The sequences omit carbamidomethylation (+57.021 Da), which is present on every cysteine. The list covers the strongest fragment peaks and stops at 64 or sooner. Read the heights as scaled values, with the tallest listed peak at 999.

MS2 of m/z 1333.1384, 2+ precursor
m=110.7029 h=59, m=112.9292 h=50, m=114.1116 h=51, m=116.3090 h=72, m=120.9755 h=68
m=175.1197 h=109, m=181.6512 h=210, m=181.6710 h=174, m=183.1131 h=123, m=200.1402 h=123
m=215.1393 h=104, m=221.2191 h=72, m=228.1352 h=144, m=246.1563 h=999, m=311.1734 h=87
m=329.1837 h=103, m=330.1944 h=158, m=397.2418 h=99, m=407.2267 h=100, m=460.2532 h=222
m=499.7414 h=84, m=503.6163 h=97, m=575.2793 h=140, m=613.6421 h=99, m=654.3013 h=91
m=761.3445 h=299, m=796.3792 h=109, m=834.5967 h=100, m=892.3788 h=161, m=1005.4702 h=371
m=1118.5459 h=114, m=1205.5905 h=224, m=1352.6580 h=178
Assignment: QVTLDDAAAADELFSILMGEDVDAR
Est. probability: 0.99
Other candidates: none
Mods: none | Formula: C113H181N29O43S | Theoretical neutral mass: 2664.2589 Da | Explained intensity: 67% | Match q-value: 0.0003 | Protein match: DNA gyrase subunit B (gyrB, P9WG45) | Location: 635-659 | Taxon: Mycobacterium tuberculosis | Neutral mass: 2664.262 Da
Labelled peaks: 175.1197 y1, 246.1563 y2, 460.2532 y4, 575.2793 y5, 761.3445 y7, 892.3788 y8, 1005.4702 y9, 1118.5459 y10, 1205.5905 y11, 1352.6580 y12, 228.1352 b2, 329.1837 b3, 311.1734 b3-H2O, 796.3792 b8-H2O, 200.1402 a2, 215.1393 int(TL)

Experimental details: The biological material was derived from Mycobacterium tuberculosis H37Rv. Proteolytic enzyme: trypsin. Analysis was carried out on Orbitrap Eclipse.